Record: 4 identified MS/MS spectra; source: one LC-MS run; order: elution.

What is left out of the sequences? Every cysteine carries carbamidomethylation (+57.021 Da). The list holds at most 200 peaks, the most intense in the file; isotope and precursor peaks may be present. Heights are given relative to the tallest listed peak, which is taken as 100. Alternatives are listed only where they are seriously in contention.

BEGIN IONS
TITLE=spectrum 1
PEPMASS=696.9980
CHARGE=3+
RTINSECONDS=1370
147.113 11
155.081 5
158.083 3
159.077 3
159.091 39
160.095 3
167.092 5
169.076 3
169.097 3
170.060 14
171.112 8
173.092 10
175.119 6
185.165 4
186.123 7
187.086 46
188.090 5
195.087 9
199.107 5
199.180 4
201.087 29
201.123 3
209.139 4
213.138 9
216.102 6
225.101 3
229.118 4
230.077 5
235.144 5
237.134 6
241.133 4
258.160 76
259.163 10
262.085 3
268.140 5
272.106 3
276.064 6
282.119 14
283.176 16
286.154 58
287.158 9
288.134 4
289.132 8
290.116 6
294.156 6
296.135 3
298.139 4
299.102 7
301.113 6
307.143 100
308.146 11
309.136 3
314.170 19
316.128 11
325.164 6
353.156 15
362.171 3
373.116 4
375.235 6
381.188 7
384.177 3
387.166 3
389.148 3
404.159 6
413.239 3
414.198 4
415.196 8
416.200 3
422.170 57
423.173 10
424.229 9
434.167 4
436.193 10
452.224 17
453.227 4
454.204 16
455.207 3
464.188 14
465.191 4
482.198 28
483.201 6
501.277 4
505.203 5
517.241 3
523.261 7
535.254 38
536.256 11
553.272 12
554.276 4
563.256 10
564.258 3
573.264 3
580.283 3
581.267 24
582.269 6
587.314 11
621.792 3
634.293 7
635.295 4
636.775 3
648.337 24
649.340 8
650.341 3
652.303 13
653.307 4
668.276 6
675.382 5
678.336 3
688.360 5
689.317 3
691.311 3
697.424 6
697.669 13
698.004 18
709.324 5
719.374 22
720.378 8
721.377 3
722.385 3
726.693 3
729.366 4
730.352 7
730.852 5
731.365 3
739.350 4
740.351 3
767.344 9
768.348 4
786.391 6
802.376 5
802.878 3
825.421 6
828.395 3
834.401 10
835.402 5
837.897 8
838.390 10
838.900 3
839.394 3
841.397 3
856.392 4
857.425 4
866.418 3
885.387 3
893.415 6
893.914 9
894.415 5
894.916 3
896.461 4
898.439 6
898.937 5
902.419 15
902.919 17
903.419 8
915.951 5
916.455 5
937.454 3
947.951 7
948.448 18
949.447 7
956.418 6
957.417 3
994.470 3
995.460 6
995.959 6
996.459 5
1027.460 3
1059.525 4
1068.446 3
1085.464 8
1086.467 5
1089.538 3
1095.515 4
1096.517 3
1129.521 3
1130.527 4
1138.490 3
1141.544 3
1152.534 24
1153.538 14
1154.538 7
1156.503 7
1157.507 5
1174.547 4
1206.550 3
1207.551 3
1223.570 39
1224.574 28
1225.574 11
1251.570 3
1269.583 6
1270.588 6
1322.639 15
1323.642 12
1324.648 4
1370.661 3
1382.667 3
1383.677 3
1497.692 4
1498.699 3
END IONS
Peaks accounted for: 147.11 y1 +K, 307.14 y2 +C, 422.17 y3 +D, 535.25 y4 +I, 648.34 y5 +L, 719.37 y6 +A, 834.40 y7 +D, 948.45 y8 +N, 1095.52 y9 +F, 1152.53 y10 +G, 1223.57 y11 +A, 1322.64 y12 +V, 730.35 y13²⁺ +H, 802.38 y15²⁺ +SG, 837.90 y16²⁺ +A, 902.42 y17²⁺ +E, 995.46 y18²⁺ +W, 286.15 b2 +VW, 415.20 b3 +E, 573.26 b5 +AS, 767.34 b7 +GH, 384.18 b7²⁺, 866.42 b8 +V, 937.45 b9 +A, 994.47 b10 +G, 1141.54 b11 +F, 289.13 y2-H2O, 290.12 y2-NH3, 404.16 y3-H2O, 517.24 y4-H2O, 1206.55 y11-NH3, 893.42 y17-H2O²⁺, 893.91 y17-NH3²⁺, 258.16 a2, 739.35 a7, 159.08 internal AS, 167.09 internal GH-CO, 171.11 internal VA, 195.09 internal GH, 201.12 internal ID-CO, 209.14 internal HV-CO, 229.12 internal ID, 230.08 internal ND, 237.13 internal HV, 276.06 internal DC, 282.12 internal SGH, 288.13 internal WE-CO, 294.16 internal GHV, 301.11 internal NDA, 316.13 internal WE, 353.16 internal ASGH, 381.19 internal SGHV, 387.17 internal WEA, 389.15 internal IDC, 414.20 internal NDAL, 434.17 internal GFND, 159.09 W immonium, 160.10 W immonium 13C, 259.16 a2 13C, 287.16 b2 13C, 308.15 y2 13C, 416.20 b3 13C, 423.17 y3 13C, 536.26 y4 13C, 649.34 y5 13C, 650.34 y5 13C2, 720.38 y6 13C, 721.38 y6 13C2, 730.85 y13²⁺ 13C, 740.35 a7 13C, 768.35 b7 13C, 802.88 y15²⁺ 13C, 835.40 y7 13C, 894.42 y17-NH3²⁺ 13C, 894.92 y17-NH3²⁺ 13C2, 902.92 y17²⁺ 13C, 903.42 y17²⁺ 13C2, 949.45 y8 13C, 995.96 y18²⁺ 13C, 996.46 y18²⁺ 13C2, 1096.52 y9 13C, 1153.54 y10 13C, 1154.54 y10 13C2, 1207.55 y11-NH3 13C, 1224.57 y11 13C, 1225.57 y11 13C2, 1323.64 y12 13C, 1324.65 y12 13C2
Candidates, best first:
- VWEASGHVAGFNDALIDCK 0.99
PTMs: only the fixed ones; Chemical formula: C92H137N25O29S; Explained intensity: 58%; Measured neutral mass: 2087.972 Da
Probably mixed in: AEIVPTPGKPYTVM[Oxidation]IDYAHTPDSLR [z=4] - 175.12 y1, 201.09 b2, 314.17 b3, 375.24 y3, 413.24 b4, 587.31 y5, 688.36 y6, 825.42 y7, 896.46 y8, 1059.53 y9, 1174.55 y10

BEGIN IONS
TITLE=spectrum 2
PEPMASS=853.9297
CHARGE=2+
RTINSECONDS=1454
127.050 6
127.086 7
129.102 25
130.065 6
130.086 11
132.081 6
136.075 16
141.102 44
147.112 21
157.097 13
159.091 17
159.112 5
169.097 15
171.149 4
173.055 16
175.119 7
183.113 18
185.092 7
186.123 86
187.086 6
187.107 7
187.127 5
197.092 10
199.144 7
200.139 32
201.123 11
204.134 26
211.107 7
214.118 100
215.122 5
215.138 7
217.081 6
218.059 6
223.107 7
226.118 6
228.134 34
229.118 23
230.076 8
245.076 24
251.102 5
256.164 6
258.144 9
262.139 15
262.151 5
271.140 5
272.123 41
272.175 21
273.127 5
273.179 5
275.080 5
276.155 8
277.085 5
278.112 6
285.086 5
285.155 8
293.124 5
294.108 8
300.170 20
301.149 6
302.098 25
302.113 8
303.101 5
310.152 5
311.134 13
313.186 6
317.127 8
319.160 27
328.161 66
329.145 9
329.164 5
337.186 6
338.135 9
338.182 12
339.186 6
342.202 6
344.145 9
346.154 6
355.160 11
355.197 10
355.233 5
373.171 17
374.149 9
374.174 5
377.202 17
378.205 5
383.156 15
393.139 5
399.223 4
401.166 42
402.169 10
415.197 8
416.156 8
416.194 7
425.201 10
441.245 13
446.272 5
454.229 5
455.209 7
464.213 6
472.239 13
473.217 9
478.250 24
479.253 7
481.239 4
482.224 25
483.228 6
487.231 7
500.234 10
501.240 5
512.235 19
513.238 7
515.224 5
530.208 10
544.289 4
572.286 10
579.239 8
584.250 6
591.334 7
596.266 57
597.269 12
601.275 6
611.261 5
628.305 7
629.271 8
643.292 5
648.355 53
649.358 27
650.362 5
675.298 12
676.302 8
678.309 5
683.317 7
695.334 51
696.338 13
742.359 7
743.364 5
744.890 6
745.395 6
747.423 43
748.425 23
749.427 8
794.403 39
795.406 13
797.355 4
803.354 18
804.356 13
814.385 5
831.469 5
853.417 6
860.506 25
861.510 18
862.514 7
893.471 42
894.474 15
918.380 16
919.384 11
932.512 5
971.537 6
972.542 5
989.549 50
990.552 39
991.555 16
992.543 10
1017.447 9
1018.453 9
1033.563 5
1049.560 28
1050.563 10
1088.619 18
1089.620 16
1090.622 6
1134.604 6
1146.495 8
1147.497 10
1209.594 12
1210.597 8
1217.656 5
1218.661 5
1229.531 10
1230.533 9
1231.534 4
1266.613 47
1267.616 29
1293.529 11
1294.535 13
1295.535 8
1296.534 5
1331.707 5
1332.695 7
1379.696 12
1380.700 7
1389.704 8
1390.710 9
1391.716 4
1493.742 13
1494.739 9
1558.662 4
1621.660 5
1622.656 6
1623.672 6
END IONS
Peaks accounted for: 147.11 y1 +K, 204.13 y2 +G, 319.16 y3 +D, 482.22 y4 +Y, 596.27 y5 +N, 695.33 y6 +V, 794.40 y7 +V, 893.47 y8 +V, 992.54 y9 +V, 1049.56 y10 +G, 1209.59 y11 +C, 1266.61 y12 +G, 1379.70 y13 +L, 1493.74 y14 +N, 214.12 b2 +NV, 328.16 b3 +N, 441.25 b4 +L, 814.39 b8, 129.10 y1-H2O, 130.09 y1-NH3, 187.11 y2-NH3, 301.15 y3-H2O, 464.21 y4-H2O, 579.24 y5-NH3, 678.31 y6-NH3, 197.09 b2-NH3, 310.15 b3-H2O, 311.13 b3-NH3, 481.24 b5-NH3, 797.36 b8-NH3, 186.12 a2, 300.17 a3, 157.10 internal GV, 171.15 internal VV-CO, 173.06 internal DG, 199.14 internal VV, 200.14 internal NL-CO, 218.06 internal GC, 228.13 internal NL, 256.16 internal GVV, 275.08 internal GCG, 278.11 internal NY, 285.16 internal NLG, 313.19 internal VVN, 317.13 internal CGV, 355.23 internal GVVV, 374.15 internal GCGV, 393.14 internal NYD, 416.19 internal CGVV, 136.08 Y immonium, 187.13 a2 13C, 215.12 b2 13C, 329.16 b3 13C, 483.23 y4 13C, 597.27 y5 13C, 696.34 y6 13C, 795.41 y7 13C, 894.47 y8 13C, 1050.56 y10 13C, 1210.60 y11 13C, 1267.62 y12 13C, 1380.70 y13 13C, 1494.74 y14 13C
Candidates, best first:
- NVNLGCGVVVVNYDGK 0.99
PTMs: only the fixed ones; Chemical formula: C73H119N21O24S; Explained intensity: 43%; Measured neutral mass: 1705.845 Da

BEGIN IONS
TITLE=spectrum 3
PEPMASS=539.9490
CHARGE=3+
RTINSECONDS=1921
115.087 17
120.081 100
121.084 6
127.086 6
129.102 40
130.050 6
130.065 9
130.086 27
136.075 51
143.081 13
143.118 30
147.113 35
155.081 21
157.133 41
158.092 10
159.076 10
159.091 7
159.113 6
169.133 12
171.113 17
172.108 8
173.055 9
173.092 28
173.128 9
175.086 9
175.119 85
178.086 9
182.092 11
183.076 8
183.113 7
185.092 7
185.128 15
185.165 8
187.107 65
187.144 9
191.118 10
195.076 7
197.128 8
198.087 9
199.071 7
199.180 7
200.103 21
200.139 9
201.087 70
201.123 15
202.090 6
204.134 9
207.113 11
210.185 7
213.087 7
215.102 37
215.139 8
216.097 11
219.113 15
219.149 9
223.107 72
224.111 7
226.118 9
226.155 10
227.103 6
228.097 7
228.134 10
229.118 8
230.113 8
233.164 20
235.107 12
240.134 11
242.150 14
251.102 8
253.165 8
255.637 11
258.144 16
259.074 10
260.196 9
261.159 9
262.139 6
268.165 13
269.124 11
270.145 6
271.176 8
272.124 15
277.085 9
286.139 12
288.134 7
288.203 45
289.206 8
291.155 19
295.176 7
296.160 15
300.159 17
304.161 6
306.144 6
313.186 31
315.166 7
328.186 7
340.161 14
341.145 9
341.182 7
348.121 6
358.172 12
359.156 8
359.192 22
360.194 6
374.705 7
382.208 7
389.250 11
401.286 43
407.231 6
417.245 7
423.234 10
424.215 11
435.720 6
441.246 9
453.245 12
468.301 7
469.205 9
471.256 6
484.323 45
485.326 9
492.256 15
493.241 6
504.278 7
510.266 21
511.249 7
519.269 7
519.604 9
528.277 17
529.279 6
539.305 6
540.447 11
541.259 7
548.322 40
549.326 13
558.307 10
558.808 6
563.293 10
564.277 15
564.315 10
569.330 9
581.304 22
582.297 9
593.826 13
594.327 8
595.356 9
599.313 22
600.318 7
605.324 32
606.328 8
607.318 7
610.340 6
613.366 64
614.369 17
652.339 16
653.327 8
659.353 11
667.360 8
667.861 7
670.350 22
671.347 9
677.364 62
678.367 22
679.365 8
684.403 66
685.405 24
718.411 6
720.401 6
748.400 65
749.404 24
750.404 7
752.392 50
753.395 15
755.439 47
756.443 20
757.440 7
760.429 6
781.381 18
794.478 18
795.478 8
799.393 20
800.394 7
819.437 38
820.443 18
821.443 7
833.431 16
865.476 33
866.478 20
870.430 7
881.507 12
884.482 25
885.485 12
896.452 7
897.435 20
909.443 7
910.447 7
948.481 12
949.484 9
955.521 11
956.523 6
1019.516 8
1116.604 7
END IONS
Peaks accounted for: 175.12 y1 +R, 288.20 y2 +L, 401.29 y3 +I, 548.32 y4 +M[Oxidation], 677.36 y5 +E, 748.40 y6 +A, 374.71 y6²⁺, 819.44 y7 +A, 948.48 y8 +E, 1019.52 y9 +A, 510.27 y9²⁺, 653.33 y12²⁺ +QSA, 200.10 b2 +QA, 313.19 b3 +I, 441.25 b4 +Q, 528.28 b5 +S, 599.31 b6 +A, 670.35 b7 +A, 799.39 b8 +E, 870.43 b9 +A, 158.09 y1-NH3, 271.18 y2-NH3, 484.32 y4-CH4SO, 613.37 y5-CH4SO, 659.35 y5-H2O, 684.40 y6-CH4SO, 755.44 y7-CH4SO, 884.48 y8-CH4SO, 955.52 y9-CH4SO, 182.09 b2-H2O, 183.08 b2-NH3, 295.18 b3-H2O, 296.16 b3-NH3, 423.23 b4-H2O, 424.22 b4-NH3, 511.25 b5-NH3, 581.30 b6-H2O, 652.34 b7-H2O, 781.38 b8-H2O, 172.11 a2, 230.11 internal SAA, 272.12 internal AAE, 348.12 internal AEM[Oxidation], 358.17 internal QSAA, 359.16 internal SAAE, 289.21 y2 13C, 485.33 y4-CH4SO 13C, 529.28 b5 13C, 549.33 y4 13C, 600.32 b6 13C, 614.37 y5-CH4SO 13C, 671.35 b7 13C, 678.37 y5 13C, 679.37 y5 13C2, 685.41 y6-CH4SO 13C, 749.40 y6 13C, 750.40 y6 13C2, 756.44 y7-CH4SO 13C, 757.44 y7-CH4SO 13C2, 800.39 b8 13C, 820.44 y7 13C, 821.44 y7 13C2, 885.49 y8-CH4SO 13C, 949.48 y8 13C, 956.52 y9-CH4SO 13C
Candidates, best first:
- QAIQSAAEAAEM[Oxidation]ILR 0.99
PTMs: oxidation on M12; Chemical formula: C67H116N20O24S; Explained intensity: 41%; Measured neutral mass: 1616.825 Da

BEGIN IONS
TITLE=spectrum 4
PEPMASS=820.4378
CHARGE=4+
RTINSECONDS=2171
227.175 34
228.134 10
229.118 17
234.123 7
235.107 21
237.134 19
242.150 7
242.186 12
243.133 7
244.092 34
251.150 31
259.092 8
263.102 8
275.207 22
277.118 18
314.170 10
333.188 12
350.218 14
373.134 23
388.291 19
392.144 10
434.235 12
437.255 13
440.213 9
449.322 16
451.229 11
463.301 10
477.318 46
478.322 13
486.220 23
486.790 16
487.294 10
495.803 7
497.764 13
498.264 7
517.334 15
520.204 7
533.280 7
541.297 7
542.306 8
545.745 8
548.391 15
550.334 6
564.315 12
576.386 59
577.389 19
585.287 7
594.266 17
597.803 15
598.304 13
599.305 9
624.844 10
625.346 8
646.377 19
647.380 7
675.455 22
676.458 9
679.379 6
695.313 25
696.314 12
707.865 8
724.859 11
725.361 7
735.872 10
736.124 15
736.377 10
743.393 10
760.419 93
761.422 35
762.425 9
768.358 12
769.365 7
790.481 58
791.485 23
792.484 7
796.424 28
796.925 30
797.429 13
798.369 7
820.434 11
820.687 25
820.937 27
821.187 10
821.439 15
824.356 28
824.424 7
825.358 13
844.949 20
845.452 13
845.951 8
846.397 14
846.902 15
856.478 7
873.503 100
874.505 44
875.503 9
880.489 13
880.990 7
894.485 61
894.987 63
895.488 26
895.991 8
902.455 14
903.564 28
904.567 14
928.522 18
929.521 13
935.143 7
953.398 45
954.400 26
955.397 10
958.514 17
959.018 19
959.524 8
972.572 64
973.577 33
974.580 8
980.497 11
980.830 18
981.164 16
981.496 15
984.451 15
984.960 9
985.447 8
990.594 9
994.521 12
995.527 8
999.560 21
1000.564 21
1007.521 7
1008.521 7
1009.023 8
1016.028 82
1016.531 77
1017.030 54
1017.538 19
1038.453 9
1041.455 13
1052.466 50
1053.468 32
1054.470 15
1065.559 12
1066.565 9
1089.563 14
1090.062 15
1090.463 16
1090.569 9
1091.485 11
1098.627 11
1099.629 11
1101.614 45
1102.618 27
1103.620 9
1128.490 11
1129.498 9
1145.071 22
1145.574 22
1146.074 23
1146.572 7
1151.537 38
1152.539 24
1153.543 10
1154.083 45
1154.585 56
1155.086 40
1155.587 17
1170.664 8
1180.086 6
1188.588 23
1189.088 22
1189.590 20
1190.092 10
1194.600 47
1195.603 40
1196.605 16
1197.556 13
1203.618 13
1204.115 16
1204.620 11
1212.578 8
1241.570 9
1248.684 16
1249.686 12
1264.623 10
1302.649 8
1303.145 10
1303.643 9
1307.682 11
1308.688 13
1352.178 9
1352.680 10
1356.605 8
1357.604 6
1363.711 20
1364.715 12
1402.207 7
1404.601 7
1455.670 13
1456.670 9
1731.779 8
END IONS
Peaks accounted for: 275.21 y2 +KK, 388.29 y3 +L, 517.33 y4 +E, 646.38 y5 +E, 760.42 y6 +N, 873.50 y7 +I, 437.26 y7²⁺, 972.57 y8 +V, 486.79 y8²⁺, 1101.61 y9 +E, 1248.68 y10 +F, 624.84 y10²⁺, 1363.71 y11 +D, 1145.07 y20²⁺, 1188.59 y21²⁺ +S, 1302.65 y23²⁺ +DI, 1352.18 y24²⁺ +V, 980.50 y26³⁺ +HV, 227.18 b2 +LL, 477.32 b4 +IH, 576.39 b5 +V, 675.46 b6 +V, 790.48 b7 +D, 903.56 b8 +I, 990.59 b9 +S, 495.80 b9²⁺, 796.42 b15²⁺, 844.95 b16²⁺ +P, 894.49 b17²⁺ +V, 958.51 b18²⁺ +Q, 1016.03 b19²⁺ +D, 1089.56 b20²⁺ +F, 1154.08 b21²⁺ +E, 1203.62 b22²⁺ +V, 743.39 y6-NH3, 856.48 y7-NH3, 542.31 y9-H2O²⁺, 1007.52 b19-NH3²⁺, 449.32 a4, 548.39 a5, 820.43 prec⁴⁺, 228.13 internal VQ, 229.12 internal DI, 235.11 internal DF-CO, 237.13 internal HV, 242.19 internal LK, 243.13 internal EL, 244.09 internal QD, 251.15 internal IH, 259.09 internal EE, 263.10 internal DF, 277.12 internal FE, 314.17 internal VVD, 350.22 internal IHV, 373.13 internal NEE, 392.14 internal DFE, 440.21 internal DPVQ, 451.23 internal HVVD, 463.30 internal LIHV, 486.22 internal INEE, 520.20 internal QDFE, 478.32 b4 13C, 487.29 y8²⁺ 13C, 577.39 b5 13C, 625.35 y10²⁺ 13C, 647.38 y5 13C, 676.46 b6 13C, 761.42 y6 13C, 762.43 y6 13C2, 791.49 b7 13C, 792.48 b7 13C2, 796.93 b15²⁺ 13C, 797.43 b15²⁺ 13C2, 820.69 prec⁴⁺ 13C, 820.94 prec⁴⁺ 13C2, 821.19 prec⁴⁺ 13C3, 845.45 b16²⁺ 13C, 845.95 b16²⁺ 13C2, 874.51 y7 13C, 875.50 y7 13C2, 894.99 b17²⁺ 13C, 895.49 b17²⁺ 13C2, 895.99 b17²⁺ 13C3, 904.57 b8 13C, 959.02 b18²⁺ 13C, 959.52 b18²⁺ 13C2, 973.58 y8 13C, 974.58 y8 13C2, 980.83 y26³⁺ 13C, 981.16 y26³⁺ 13C2, 981.50 y26³⁺ 13C3, 1016.53 b19²⁺ 13C, 1017.03 b19²⁺ 13C2, 1017.54 b19²⁺ 13C3, 1090.06 b20²⁺ 13C, 1090.57 b20²⁺ 13C2, 1102.62 y9 13C, 1103.62 y9 13C2, 1145.57 y20²⁺ 13C, 1146.07 y20²⁺ 13C2, 1146.57 y20²⁺ 13C3, 1154.59 b21²⁺ 13C, 1155.09 b21²⁺ 13C2, 1155.59 b21²⁺ 13C3, 1189.09 y21²⁺ 13C, 1189.59 y21²⁺ 13C2, 1190.09 y21²⁺ 13C3, 1204.12 b22²⁺ 13C, 1204.62 b22²⁺ 13C2, 1249.69 y10 13C, 1303.15 y23²⁺ 13C, 1303.64 y23²⁺ 13C2, 1352.68 y24²⁺ 13C, 1364.72 y11 13C
Candidates, best first:
- LLIHVVDISGSEGRDPVQDFEVINEELKK 0.99
PTMs: none; Chemical formula: C145H236N38O48; Explained intensity: 68%; Measured neutral mass: 3277.722 Da

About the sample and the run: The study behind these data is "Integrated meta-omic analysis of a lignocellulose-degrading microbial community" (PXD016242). A cellulose-degrading, methane-producing microbial consortium (SEM1b) enriched from a biogas reactor was grown on spruce cellulose and sampled over its life cycle at eight time points in triplicate flasks. Metaproteomics, with metatranscriptomics and metabolomics, was used to estimate absolute protein and RNA levels and protein-to-RNA ratios per population over time. Experimental condition: organism: SEM1b microbial consortium (Ruminiclostridium thermocellum, Coprothermobacter proteolyticus, Methanothermobacter thermautotrophicus and others); material: cells from culture; medium: spruce cellulose medium; time: 18 h. The proteins had been digested by trypsin. Which instrument and fragmentation? Q Exactive and HCD.